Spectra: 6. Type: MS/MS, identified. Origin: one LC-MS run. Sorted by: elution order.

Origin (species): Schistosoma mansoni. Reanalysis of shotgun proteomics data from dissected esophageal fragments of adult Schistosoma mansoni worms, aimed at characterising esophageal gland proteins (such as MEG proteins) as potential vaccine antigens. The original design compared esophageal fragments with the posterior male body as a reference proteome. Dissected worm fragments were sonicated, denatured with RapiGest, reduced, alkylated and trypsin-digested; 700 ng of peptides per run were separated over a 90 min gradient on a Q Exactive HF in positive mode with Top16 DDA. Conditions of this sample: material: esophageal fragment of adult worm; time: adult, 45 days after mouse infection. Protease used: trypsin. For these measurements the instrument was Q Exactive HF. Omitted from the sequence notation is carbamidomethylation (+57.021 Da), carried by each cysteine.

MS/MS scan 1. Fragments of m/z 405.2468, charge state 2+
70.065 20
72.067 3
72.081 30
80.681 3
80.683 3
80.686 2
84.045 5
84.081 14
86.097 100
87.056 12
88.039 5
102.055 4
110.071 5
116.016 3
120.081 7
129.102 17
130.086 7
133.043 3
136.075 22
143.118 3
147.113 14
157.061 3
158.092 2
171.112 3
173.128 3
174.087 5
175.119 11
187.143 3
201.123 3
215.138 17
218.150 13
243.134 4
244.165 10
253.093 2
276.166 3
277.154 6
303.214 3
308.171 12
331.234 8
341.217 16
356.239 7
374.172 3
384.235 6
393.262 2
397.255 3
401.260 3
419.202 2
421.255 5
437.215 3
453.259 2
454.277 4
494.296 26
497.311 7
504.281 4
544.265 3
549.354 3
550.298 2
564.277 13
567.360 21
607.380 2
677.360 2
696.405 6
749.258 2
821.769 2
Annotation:
* 147.113 = y1 +K
* 397.255 = y3 +HI
* 454.277 = y4 +G
* 567.360 = y5 +L
* 696.405 = y6 +E
* 243.134 = b2 +LE
* 550.298 = b5 +LGH
* 129.102 = y1-H2O
* 130.086 = y1-NH3
* 215.138 = a2
* 308.171 = int(LGH)
* 421.255 = int(LGHI)
* 437.215 = int(ELGH)
* 84.045 = imm(E-H2O)
* 84.081 = imm(K-NH3)
* 86.097 = imm(L/I)
* 102.055 = imm(E)
* 110.071 = imm(H)
Possible peptides:
1. LELGHIK (99%)
Matched intensity: 45%; Precursor neutral mass: 808.479 Da

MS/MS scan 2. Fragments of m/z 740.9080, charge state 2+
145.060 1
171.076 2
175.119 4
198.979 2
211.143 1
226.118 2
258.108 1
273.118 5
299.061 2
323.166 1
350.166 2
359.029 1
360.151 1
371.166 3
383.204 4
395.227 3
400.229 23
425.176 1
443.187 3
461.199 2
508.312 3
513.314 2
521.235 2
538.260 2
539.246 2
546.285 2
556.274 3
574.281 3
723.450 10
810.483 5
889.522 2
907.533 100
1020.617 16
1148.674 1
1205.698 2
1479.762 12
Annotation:
* 175.119 = y1 +R
* 400.229 = y3 +PQ
* 513.314 = y4 +I
* 723.450 = y6 +PL
* 810.483 = y7 +S
* 907.533 = y8 +P
* 1020.617 = y9 +L
* 1148.674 = y10 +Q
* 1205.698 = y11 +G
* 461.199 = b5
* 574.281 = b6 +L
* 383.204 = y3-NH3
* 889.522 = y8-H2O
* 171.076 = b2-H2O
* 258.108 = b3-H2O
* 443.187 = b5-H2O
* 556.274 = b6-H2O
* 546.285 = a6
* 145.060 = int(SG)
* 211.143 = int(LP)
* 226.118 = int(PQ)
* 273.118 = int(SGQ)
* 360.151 = int(SSGQ)
* 395.227 = int(LPSP)
* 508.312 = int(PSPLI)
Possible peptides:
1. TSSGQLPSPLIPQR (99%)
Matched intensity: 87%; Precursor neutral mass: 1479.801 Da

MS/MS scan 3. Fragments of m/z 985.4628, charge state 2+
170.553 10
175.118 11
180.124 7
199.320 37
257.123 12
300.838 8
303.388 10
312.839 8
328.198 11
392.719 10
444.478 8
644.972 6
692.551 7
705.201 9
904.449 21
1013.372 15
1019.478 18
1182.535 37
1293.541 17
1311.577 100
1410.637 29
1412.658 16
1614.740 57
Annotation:
* 175.118 = y1 +R
* 904.449 = y9
* 1019.478 = y10 +D
* 1182.535 = y11 +Y
* 1311.577 = y12 +E
* 1410.637 = y13 +V
* 1614.740 = y15 +GF
* 257.123 = b4
Possible peptides:
1. AAGGVGFVEYDTESQAAAAR (90%)
Matched intensity: 61%; Protein match: Putative small nuclear ribonucleoprotein U1a,U2b (G4VK64); Location: 186-205; Organism: Schistosoma mansoni; Precursor neutral mass: 1968.911 Da

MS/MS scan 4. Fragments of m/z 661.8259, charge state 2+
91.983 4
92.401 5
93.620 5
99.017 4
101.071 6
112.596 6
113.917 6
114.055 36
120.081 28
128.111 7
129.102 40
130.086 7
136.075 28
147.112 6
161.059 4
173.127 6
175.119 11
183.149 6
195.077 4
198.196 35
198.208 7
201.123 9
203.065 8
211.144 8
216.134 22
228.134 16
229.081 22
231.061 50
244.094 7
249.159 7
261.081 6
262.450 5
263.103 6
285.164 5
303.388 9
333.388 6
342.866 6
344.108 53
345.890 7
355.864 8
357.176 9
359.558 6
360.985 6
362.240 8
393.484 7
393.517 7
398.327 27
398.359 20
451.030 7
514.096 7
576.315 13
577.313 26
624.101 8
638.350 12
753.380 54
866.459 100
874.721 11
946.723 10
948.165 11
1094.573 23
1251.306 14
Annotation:
* 147.112 = y1 +K
* 362.240 = y3 +SK
* 638.350 = y5 +FE
* 753.380 = y6 +D
* 866.459 = y7 +L
* 1094.573 = y9 +DI
* 114.055 = b1 +[Acetyl]-A
* 229.081 = b2 +D
* 344.108 = b3 +D
* 129.102 = y1-H2O
* 130.086 = y1-NH3
* 120.081 = imm(F)
Possible peptides:
1. [Acetyl]-ADDILDFESKK (99%)
Matched intensity: 43%; Protein match: Eukaryotic translation initiation factor 2 subunit 2 (C4QPK4); Location: 2-12; Organism: Schistosoma mansoni; Precursor neutral mass: 1321.637 Da

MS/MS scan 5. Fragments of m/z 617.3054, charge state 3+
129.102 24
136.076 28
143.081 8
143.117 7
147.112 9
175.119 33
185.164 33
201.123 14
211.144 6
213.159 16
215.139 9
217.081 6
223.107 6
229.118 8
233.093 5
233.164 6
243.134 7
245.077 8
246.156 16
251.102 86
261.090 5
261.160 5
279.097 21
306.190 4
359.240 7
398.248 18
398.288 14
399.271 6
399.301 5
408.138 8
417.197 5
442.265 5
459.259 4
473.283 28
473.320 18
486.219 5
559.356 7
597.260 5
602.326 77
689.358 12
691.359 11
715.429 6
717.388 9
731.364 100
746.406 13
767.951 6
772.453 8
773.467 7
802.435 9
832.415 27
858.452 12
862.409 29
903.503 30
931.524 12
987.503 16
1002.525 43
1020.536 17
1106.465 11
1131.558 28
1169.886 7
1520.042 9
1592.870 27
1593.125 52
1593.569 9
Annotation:
* 147.112 = y1 +K
* 473.320 = y4 +GRL
* 717.388 = y6 +ED
* 832.415 = y7 +D
* 1002.525 = y9 +GL
* 1131.558 = y10 +E
* 279.097 = b2 +DY
* 408.138 = b3 +E
* 129.102 = y1-H2O
* 398.288 = y3-H2O
* 399.271 = y3-NH3
* 261.090 = b2-H2O
* 251.102 = a2
* 136.076 = imm(Y)
Possible peptides:
1. DYEVVIEGLDEDGRLK (90%)
Matched intensity: 30%; Precursor neutral mass: 1848.894 Da
Apparently also in the isolation window: AKLESTLDEMEENLAR/3 at m/z 616.97, with y1 175.119, y2 246.156, y3 359.240, b4 442.265, y4 473.283, y5 602.326, y6 731.364, b8 858.452, y7 862.409, b9 987.503

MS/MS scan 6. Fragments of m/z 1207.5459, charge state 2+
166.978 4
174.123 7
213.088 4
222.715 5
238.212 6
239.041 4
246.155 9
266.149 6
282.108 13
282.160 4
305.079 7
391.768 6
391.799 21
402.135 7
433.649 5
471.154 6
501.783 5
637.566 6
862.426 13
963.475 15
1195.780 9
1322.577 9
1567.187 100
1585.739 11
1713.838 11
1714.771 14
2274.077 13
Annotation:
* 246.155 = y2 +AR
* 862.426 = y8
* 963.475 = y9 +T
* 305.079 = b2 +[Acetyl]-M[Oxidation]D
* 402.135 = b3 +P
* 471.154 = b4-H2O
Possible peptides:
1. [Acetyl]-M[Oxidation]DPSVIENFCSITGTSEIEAR (90%)
Matched intensity: 18%; Protein match: NSFL1 cofactor p47 (G4VAK6); Location: 1-21; Organism: Schistosoma mansoni; Precursor neutral mass: 2413.077 Da